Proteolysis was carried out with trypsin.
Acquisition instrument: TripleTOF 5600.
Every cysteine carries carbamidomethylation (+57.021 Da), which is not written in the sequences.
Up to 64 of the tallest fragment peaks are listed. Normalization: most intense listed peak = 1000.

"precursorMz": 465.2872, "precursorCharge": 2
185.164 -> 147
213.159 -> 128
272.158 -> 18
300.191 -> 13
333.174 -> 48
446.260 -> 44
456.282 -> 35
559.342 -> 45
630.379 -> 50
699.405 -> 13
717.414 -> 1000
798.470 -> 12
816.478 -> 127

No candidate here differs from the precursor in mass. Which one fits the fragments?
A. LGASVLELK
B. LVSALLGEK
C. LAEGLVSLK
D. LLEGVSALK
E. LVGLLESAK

Answer: B
How many b and y ions does each candidate match? 1 for A, 8 for B, 1 for C, 1 for D and 3 for E.

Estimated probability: 99%
Fragment ions:
y3	333.174
y4	446.260
y5	559.342
y6	630.379
y7	717.414
y8	816.478
b2	213.159
b3	300.191
y7-H2O	699.405
y8-H2O	798.470
a2	185.164
precursor-H2O++	456.282
internal SAL	272.158